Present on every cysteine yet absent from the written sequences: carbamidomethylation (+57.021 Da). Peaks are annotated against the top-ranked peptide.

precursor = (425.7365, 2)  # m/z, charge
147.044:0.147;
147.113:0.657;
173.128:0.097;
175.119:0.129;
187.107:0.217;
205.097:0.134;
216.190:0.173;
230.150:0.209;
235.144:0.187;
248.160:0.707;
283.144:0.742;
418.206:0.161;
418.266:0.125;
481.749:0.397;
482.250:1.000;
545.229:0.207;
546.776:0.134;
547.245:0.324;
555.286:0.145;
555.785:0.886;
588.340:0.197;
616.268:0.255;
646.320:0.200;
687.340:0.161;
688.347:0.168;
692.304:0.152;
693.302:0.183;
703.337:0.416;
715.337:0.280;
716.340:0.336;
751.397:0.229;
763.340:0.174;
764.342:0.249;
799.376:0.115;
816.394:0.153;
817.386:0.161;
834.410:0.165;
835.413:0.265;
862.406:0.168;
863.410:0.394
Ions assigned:
y1 147.113
y4++ 230.150
y5 588.340
y6 751.397
b6-NH3 687.340
a2 235.144
Peptide candidates: {"VYEQLAK": "90%"}
PTMs: none; Elemental formula: C39H63N9O12; Calculated mass: 849.4596 Da; Error: -1.4 ppm; Explained intensity: 15%; Cleavages seen: 4 of 6; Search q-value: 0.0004; Protein: Protein UXT (UXT, Q32P97); Location: 42-48; Protein's organism: Bos taurus; Neutral mass: 849.458 Da; Order not shown by the fragments: Q4-A6

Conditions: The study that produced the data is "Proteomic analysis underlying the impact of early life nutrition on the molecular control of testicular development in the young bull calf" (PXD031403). The sample under study is from Bos taurus. Sample details: material: testes parenchyma. Protease: trypsin. Instrument: Q Exactive (fragmentation by HCD).